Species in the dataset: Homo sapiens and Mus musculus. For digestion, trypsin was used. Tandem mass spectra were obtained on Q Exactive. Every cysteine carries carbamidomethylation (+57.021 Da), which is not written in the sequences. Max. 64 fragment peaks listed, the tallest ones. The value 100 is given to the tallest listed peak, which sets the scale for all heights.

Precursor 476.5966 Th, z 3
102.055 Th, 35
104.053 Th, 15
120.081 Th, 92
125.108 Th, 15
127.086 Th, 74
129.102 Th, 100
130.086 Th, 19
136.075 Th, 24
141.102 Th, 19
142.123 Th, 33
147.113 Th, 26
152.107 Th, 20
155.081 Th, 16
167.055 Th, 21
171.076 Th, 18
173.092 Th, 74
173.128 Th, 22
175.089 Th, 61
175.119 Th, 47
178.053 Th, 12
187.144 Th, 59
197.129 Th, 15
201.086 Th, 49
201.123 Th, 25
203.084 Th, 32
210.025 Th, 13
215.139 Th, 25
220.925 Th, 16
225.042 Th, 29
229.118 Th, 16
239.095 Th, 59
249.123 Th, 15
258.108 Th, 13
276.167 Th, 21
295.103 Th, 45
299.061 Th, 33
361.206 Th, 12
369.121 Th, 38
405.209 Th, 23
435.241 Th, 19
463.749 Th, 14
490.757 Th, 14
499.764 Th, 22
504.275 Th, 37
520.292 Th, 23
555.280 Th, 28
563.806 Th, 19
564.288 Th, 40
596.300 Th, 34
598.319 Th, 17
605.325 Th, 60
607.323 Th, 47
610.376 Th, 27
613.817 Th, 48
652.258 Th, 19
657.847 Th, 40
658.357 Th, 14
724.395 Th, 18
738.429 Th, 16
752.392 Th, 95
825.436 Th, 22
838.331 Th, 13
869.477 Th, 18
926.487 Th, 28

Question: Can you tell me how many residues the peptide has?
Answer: 14 residues long.

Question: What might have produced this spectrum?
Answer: LTSSLTTKGASSFK, probability 99%

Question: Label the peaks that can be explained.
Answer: 147.113 y1, 596.300 y6, 724.395 y7, 825.436 y8, 926.487 y9, 463.749 y9²⁺, 520.292 y10²⁺, 563.806 y11²⁺, 607.323 y12²⁺, 657.847 y13²⁺, 215.139 b2, 129.102 y1-H2O, 130.086 y1-NH3, 598.319 y12-H2O²⁺, 197.129 b2-H2O, 187.144 a2, 120.081 F immonium

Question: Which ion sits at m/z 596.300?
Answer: That peak, m/z 596.300, is y6: the last 6 residues (GASSFK), charge 1+.

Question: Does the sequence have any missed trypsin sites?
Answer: Total missed: 1 (after K8).